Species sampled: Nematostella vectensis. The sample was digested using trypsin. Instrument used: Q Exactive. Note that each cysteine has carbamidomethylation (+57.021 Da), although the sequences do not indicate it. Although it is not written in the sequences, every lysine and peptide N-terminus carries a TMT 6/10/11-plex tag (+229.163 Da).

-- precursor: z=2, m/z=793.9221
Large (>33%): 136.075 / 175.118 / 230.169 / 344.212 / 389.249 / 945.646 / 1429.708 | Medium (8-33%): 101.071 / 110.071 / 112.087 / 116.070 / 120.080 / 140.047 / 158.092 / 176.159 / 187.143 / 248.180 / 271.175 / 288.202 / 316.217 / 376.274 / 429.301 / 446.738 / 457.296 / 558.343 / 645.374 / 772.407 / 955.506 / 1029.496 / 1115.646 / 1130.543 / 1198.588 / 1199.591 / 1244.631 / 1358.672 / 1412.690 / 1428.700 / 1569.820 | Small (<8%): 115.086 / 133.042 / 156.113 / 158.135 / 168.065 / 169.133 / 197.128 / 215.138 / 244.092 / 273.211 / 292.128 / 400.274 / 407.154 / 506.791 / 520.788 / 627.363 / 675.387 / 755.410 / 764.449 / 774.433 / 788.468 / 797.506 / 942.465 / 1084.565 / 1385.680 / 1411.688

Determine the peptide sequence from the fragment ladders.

The neutral mass of the precursor (m/z 793.9221, 2+) is 1585.830 Da.

y-ion ladder, read starting at the C-terminus, from H2O plus a proton (19.018):
y1 175.118: +156.100 = R
y2 288.202: +113.084 = L/I
y3 389.249: +101.047 = T
y ion 942.465: +553.216 = a gap (residues unknown)
y ion 1029.496: +87.031 = S
y ion 1130.543: +101.047 = T
Going from the last y ion to the whole peptide (MH+): 456.29 = a gap that may be A + R, or L/I + N, or Q + V, after taking off the terminal +229.16 (this step gives no order)

b ladder, starting at 1.007 for a proton, read from the N-terminus:
b1 344.212: +343.205 = N with the terminal +229.16
b2 457.296: +113.084 = L/I
b3 558.343: +101.047 = T
b4 645.374: +87.031 = S
b6 955.506: +310.132 = a gap that may be F + Y (this step gives no order)
b8 1198.588: +243.082 = a gap that may be D + Q, or E + N, or G + W (this step gives no order)
Interval from the last b ion to the full peptide (MH+ less H2O): 370.24 = a gap (residues unknown)

Partial sequence: NLTS(310.132 Da)(243.082 Da)TLR. L = Leu or Ile.

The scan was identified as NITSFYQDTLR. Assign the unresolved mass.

FY accounts for the 310.132 gap (calc. 310.132).
QD accounts for the 243.082 gap (calc. 243.086).
The whole peptide comes to 1585.830 Da, against 1585.830 measured.

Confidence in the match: 99%
Fragment matches:
175.118	y1
288.202	y2
389.249	y3
942.465	y7
1029.496	y8
1130.543	y9
344.212	b1
457.296	b2
558.343	b3
645.374	b4
955.506	b6
1198.588	b8
158.092	y1-NH3
271.175	y2-NH3
627.363	b4-H2O
774.433	b5-H2O
316.217	a1
429.301	a2
187.143	IT-CO internal
197.128	IT-H2O internal
215.138	IT internal
244.092	QD internal
292.128	YQ internal
407.154	YQD internal
101.071	imm Q
112.087	imm R-NH3
120.080	imm F
136.075	imm Y
230.169	intact tag